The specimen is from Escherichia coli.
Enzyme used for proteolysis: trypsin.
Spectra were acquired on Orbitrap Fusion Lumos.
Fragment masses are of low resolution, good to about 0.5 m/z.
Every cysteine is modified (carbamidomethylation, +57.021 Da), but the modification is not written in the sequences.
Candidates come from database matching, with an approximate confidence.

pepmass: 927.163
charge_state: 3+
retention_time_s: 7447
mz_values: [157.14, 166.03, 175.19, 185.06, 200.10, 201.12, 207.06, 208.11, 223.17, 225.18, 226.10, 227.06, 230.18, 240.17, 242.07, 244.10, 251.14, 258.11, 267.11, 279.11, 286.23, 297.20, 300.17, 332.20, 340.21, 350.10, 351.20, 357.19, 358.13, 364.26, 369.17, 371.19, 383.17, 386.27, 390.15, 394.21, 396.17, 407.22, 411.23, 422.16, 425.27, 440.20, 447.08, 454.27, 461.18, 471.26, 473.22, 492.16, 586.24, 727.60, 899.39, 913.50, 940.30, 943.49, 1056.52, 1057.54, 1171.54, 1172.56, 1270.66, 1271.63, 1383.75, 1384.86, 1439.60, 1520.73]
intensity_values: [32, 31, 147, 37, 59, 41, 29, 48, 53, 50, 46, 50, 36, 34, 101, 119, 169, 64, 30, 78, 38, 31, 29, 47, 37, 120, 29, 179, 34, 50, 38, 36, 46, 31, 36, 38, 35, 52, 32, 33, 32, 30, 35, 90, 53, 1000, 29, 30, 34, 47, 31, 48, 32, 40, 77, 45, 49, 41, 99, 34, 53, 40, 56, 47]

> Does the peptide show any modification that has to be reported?
Modifications to report: none.

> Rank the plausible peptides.
LQDYAAQGAEVLHLVDLTGAKDPAKR (confident, 99%)

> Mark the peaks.
471.26: y4, 357.19: b3 or y3-NH3, 175.19: y1, 242.07: b2, 1270.66: y12, 454.27: y4-NH3, 1056.52: y10, 1383.75: y13, 1171.54: y11, 1520.73: y14, 1057.54: y10 isotope, 1172.56: y11 isotope, 1384.86: y13 isotope, 943.49: y9, 286.23: y2-NH3, 1271.63: y12 isotope, 586.24: y5, 157.14: y1-H2O, 492.16: a4

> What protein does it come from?
1-(5-phosphoribosyl)-5-[(5-phosphoribosylamino)methylideneamino] imidazole-4-carboxamide isomerase (hisA, Q9S5G4), residues 35 to 60.

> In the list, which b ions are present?
b2.

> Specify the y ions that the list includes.
y1, y4, y5, y9, y10, y11, y12, y13 and y14.